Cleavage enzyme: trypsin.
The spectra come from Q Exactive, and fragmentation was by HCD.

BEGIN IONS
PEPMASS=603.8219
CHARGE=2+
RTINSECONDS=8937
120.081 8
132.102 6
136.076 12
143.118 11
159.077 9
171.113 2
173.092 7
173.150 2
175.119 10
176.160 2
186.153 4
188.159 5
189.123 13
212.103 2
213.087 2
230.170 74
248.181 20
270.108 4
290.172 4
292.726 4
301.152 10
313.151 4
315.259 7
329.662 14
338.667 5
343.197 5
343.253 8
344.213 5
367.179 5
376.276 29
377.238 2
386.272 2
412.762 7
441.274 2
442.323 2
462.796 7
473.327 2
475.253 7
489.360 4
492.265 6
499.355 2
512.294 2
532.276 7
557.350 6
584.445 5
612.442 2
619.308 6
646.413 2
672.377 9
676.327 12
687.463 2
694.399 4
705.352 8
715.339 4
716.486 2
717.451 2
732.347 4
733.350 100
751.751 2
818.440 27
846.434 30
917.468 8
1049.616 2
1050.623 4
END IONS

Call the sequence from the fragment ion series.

The 2+ precursor at m/z 603.8219 corresponds to a neutral mass of 1205.629 Da.

y ladder (C-terminus first), start = water + proton (19.018):
y1 132.102: +113.084 = L/I
y2 189.123: +57.021 = G
y3 290.172: +101.049 = T
From the final y ion to the full peptide (MH+): 916.46 = a gap that this step does not resolve

Reading from the N-terminal end, the b series starts at a proton (1.007):
b(n) 344.213: +343.206 = perhaps N, or G + G, after taking off the terminal +229.16
b(n) 475.253: +131.040 = M
b(n) 532.276: +57.023 = G
b(n) 619.308: +87.032 = S
b(n) 676.327: +57.019 = G
b(n) 733.350: +57.023 = G
b(n) 846.434: +113.084 = L/I
b(n) 917.468: +71.034 = A
Between the last b ion and the whole peptide (MH+ - H2O): 271.16 = a gap that this step does not resolve

Partial sequence: {343.206}MGSGGLATGL. L = Leu or Ile.

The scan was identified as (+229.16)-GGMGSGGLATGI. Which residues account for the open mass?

(+229.16)-GG accounts for the 343.206 gap (calc. 343.206).
Its calculated mass is 1205.628 Da, and the precursor gives 1205.629.

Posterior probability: 99%
Annotated peaks: 132.10 is y1 | 189.12 is y2 | 290.17 is y3 | 344.21 is b2 | 475.25 is b3 | 532.28 is b4 | 619.31 is b5 | 676.33 is b6 | 733.35 is b7 | 846.43 is b8 | 917.47 is b9 | 171.11 is y2-H2O | 343.20 is y4-H2O | 715.34 is b7-H2O | 705.35 is a7 | 818.44 is a8 | 230.17 is intact tag